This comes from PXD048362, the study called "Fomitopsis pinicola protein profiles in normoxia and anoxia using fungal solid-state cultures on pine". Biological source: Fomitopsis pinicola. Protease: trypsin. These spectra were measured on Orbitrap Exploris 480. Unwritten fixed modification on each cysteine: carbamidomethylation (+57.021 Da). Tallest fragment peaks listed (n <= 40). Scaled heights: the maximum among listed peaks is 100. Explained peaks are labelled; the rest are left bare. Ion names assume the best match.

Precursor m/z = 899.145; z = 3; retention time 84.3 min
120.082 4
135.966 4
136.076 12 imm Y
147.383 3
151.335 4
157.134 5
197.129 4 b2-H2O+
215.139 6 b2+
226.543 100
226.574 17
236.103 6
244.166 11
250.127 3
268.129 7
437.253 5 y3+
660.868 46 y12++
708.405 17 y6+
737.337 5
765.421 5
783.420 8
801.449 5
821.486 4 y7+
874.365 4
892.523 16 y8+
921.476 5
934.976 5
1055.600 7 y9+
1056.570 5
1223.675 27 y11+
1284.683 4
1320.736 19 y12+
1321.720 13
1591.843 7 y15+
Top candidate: ITLTSTTTPSTPSSPPAYALGLTYVR 90%
Formula: C121H195N29O40
Share of listed intensity explained: 43%
Backbone bonds with an ion: 9 of 25
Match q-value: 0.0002
Precursor neutral mass: 2694.413 Da
Residues whose order the peaks leave open: I1-T2, L3-T11, P12-S14, P16-A17, G21-T23, Y24-R26